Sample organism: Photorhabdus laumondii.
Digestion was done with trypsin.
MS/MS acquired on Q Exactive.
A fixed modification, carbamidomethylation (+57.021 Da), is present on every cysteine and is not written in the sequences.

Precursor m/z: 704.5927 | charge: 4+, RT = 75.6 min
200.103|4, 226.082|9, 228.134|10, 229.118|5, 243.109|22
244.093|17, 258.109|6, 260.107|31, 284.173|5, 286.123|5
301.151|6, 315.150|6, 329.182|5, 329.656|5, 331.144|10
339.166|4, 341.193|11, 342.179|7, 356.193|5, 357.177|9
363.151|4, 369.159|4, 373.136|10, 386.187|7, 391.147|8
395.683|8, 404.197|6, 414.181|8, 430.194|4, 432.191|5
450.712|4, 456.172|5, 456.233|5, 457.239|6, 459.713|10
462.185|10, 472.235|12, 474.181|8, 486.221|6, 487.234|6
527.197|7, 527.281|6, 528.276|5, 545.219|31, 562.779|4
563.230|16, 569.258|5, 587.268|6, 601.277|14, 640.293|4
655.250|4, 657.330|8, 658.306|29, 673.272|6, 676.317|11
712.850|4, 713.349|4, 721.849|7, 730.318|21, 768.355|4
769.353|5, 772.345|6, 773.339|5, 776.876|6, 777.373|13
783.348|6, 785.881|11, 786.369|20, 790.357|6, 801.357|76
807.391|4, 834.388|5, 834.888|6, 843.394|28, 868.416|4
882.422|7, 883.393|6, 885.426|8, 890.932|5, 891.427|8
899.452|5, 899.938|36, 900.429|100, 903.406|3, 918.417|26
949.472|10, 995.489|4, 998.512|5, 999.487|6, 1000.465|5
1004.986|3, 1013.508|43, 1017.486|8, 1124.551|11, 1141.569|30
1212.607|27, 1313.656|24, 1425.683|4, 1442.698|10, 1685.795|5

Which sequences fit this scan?
MGAMATINQVIDQETAQLVAEEMGHK
ID confidence: 99%

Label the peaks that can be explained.
200.103 int. AQ | 228.134 int. IN | 229.118 int. ID | 243.109 int. NQ | 244.093 int. DQ | 258.109 int. QE | 260.107 b3 | 284.173 y2 | 301.151 int. TAQ | 329.182 int. TIN | 331.144 int. GAMA | 341.193 y3 | 342.179 int. NQV | 356.193 int. INQ | 357.177 int. IDQ | 363.151 a4 | 373.136 b4-H2O | 391.147 b4 | 430.194 int. QETA | 450.712 y8^2+ | 457.239 int. TINQ | 462.185 b5 | 472.235 y4 | 474.181 int. DQET | 486.221 int. IDQE | 545.219 b6-H2O | 562.779 y10-NH3^2+ | 563.230 b6 | 601.277 y5 | 657.330 y12^2+ | 658.306 b7-H2O | 676.317 b7 | 712.850 y13-H2O^2+ | 713.349 y13-H2O^2+ isotope | 721.849 y13^2+ | 730.318 y6 | 772.345 b8-H2O | 773.339 b8-NH3 | 776.876 y14-H2O^2+ | 777.373 y14-NH3^2+ | 783.348 y7-H2O | 785.881 y14^2+ | 786.369 y14^2+ isotope | 790.357 b8 | 801.357 y7 | 834.388 y15-H2O^2+ | 834.888 y15-NH3^2+ | 843.394 y15^2+ | 882.422 y8-H2O | 883.393 y8-NH3 | 890.932 y16-H2O^2+ | 891.427 y16-NH3^2+ | 899.938 y16^2+ | 900.429 y8 | 918.417 b9 | 949.472 y17^2+ | 1000.465 b10-NH3 | 1004.986 y18-NH3^2+ | 1013.508 y9 | 1017.486 b10 | 1124.551 y10-NH3 | 1141.569 y10 | 1212.607 y11 | 1313.656 y12 | 1442.698 y13 | 1685.795 y15

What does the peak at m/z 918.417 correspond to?
The peak at m/z 918.417 is the ion b9, which here means the first 9 residues (MGAMATINQ), charge 1+.